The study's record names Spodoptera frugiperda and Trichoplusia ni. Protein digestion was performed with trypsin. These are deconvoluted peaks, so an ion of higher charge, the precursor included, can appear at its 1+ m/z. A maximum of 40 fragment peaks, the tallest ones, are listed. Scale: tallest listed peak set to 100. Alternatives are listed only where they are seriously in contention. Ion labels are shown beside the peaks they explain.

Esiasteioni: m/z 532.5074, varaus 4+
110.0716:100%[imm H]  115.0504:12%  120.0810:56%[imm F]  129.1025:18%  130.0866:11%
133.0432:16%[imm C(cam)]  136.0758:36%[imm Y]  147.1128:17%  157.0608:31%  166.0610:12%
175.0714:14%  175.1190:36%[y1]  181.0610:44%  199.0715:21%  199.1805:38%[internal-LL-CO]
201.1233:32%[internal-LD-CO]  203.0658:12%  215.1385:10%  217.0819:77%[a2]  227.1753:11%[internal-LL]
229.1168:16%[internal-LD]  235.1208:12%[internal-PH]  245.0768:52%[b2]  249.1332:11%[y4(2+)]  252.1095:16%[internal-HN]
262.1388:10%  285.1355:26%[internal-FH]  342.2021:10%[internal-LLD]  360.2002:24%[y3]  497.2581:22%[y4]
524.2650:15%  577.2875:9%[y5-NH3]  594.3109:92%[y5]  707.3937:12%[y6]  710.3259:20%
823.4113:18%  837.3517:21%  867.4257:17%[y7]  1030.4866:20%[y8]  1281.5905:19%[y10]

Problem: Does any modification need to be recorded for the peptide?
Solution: Yes, the following: carbamidomethylation on C11.

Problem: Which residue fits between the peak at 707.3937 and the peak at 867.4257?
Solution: The residue mass of cysteine (C) with carbamidomethylation is 160.0306, which matches the gap of 160.0320.

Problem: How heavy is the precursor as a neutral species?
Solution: First m/z − 1.00728, then × 4: 2126.000 Da.

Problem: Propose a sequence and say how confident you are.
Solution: DELLDIFHNYC(cam)LPHGQR, near certain

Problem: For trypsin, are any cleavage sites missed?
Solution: No, none.